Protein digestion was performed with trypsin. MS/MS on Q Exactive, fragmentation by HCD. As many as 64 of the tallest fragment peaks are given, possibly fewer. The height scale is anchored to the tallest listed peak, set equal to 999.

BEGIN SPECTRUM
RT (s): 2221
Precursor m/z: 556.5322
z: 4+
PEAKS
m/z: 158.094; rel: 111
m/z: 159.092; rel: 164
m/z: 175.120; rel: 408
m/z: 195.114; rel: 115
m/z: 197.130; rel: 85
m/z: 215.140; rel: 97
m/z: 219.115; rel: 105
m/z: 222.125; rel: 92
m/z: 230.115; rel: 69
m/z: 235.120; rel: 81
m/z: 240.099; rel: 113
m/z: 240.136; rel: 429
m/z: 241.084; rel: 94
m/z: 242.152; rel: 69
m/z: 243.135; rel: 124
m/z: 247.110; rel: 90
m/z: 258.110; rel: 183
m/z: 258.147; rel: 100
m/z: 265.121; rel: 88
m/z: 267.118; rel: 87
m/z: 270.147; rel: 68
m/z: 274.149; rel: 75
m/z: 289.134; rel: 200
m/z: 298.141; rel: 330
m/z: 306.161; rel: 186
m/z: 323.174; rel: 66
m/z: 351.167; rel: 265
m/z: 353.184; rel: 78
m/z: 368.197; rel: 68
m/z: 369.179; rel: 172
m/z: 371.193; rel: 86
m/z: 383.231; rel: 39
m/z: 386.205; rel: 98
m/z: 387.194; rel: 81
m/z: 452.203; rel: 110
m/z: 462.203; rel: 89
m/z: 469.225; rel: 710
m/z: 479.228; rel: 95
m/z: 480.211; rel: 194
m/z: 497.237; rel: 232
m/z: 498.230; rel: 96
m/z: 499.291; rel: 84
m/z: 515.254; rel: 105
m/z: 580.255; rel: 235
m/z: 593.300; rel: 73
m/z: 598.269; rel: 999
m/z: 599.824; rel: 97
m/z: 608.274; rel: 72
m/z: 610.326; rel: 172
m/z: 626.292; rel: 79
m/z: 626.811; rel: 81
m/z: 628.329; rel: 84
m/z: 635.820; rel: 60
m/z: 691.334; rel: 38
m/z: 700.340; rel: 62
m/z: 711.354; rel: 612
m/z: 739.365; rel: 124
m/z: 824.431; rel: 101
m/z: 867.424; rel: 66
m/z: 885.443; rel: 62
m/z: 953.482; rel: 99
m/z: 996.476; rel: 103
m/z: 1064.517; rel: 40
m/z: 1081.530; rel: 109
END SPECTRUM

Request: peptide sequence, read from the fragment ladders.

The neutral mass of the precursor (m/z 556.5322, 4+) is 2222.100 Da.

y ions, from the C-terminus, starting at water plus a proton (19.018):
y1 175.120: +156.102 = R
y2 306.161: +131.041 = M
y3 469.225: +163.064 = Y
y4 598.269: +129.044 = E
y5 711.354: +113.085 = L/I
y6 824.431: +113.077 = L/I
y7 953.482: +129.051 = E
y8 1081.530: +128.048 = Q
Subtracting the last y ion from MH+: 1141.58 = a stretch of undetermined residues

b-ion ladder, read starting at the N-terminus, from a single proton (1.007):
b2 258.147: +257.140 = a mass that would fit E + K, or R + T
b3 387.194: +129.047 = E
b4 515.254: +128.060 = Q
b5 628.329: +113.075 = L/I
b7 885.443: +257.114 = a mass that would fit A + W, or E + Q

From b 885.443, y 1081.530 and the neutral mass: 257.14 = a mass that would fit E + K, or R + T

Partial sequence: <257.140>EQL<257.114><257.14>QELLEYMR. L is written for L/I.

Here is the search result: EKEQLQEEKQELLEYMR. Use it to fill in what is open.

EK weighs 257.138, for the gap of 257.140.
QE weighs 257.101, for the gap of 257.114.
EK weighs 257.138, for the gap of 257.14.
Peptide mass: 2222.089 Da (calculated).

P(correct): 99%
Interpreted peaks:
158.094 y1-NH3
175.120 y1
215.140 int EL-CO
230.115 int EQ-CO
235.120 y3²⁺
240.099 int EQ-H2O
240.136 b2-H2O
242.152 int QL
243.135 int EL
258.110 int EQ
258.147 b2
289.134 y2-NH3
306.161 y2
353.184 int EQL-H2O
368.197 int KEQ-H2O
369.179 b3-H2O
371.193 int EQL
386.205 int KEQ
387.194 b3
452.203 y3-NH3
469.225 y3
497.237 b4-H2O
499.291 int KEQL
515.254 b4
580.255 y4-H2O
598.269 y4
610.326 b5-H2O
626.811 b10-H2O²⁺
628.329 b5
635.820 b10²⁺
691.334 b11-H2O²⁺
700.340 b11²⁺
711.354 y5
739.365 b6-NH3
824.431 y6
867.424 b7-H2O
885.443 b7
953.482 y7
996.476 b8-H2O
1064.517 y8-NH3
1081.530 y8